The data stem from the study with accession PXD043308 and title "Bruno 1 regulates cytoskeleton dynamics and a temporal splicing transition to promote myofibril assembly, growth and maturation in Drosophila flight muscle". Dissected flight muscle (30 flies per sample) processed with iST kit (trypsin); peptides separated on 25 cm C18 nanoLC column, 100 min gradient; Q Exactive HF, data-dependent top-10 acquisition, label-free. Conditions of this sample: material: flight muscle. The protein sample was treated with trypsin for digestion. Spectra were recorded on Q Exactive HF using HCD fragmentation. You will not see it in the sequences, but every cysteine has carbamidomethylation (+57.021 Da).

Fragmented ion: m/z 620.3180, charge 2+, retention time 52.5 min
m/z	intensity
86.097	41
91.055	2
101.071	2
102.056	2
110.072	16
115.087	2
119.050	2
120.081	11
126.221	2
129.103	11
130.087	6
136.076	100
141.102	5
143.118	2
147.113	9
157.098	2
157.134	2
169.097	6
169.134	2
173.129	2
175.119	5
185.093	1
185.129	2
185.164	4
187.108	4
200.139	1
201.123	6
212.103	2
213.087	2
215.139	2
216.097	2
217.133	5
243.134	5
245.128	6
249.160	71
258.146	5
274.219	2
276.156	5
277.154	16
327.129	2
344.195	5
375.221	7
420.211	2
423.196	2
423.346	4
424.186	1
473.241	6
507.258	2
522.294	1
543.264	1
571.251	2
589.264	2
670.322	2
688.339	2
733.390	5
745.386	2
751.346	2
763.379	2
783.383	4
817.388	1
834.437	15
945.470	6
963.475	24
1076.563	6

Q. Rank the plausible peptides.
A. YLETNPFVEK
Match confidence: 99%

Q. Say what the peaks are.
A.
- 86.097: imm(L/I)
- 102.056: imm(E)
- 120.081: imm(F)
- 129.103: y(1)-H2O
- 130.087: y(1)-NH3
- 136.076: imm(Y)
- 147.113: y(1)
- 212.103: int(NP)
- 215.139: int(LE-CO)
- 216.097: int(TN)
- 217.133: int(PF-CO)
- 243.134: int(LE)
- 245.128: int(PF)
- 249.160: a(2)
- 258.146: y(2)-H2O
- 276.156: y(2)
- 277.154: b(2)
- 344.195: int(PFV)
- 375.221: y(3)
- 473.241: y(8)-H2O^2
- 522.294: y(4)
- 733.390: y(6)
- 834.437: y(7)
- 945.470: y(8)-H2O
- 963.475: y(8)
- 1076.563: y(9)

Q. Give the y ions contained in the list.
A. y1, y2, y3, y4, y6, y7, y8 and y9.

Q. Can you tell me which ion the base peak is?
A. m/z 136.076 is identified as imm(Y), representing the immonium ion of tyrosine.

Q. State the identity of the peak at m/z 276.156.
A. The ion y(2) accounts for m/z 276.156: the last 2 residues (EK), charge 1+.

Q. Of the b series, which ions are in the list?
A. b2.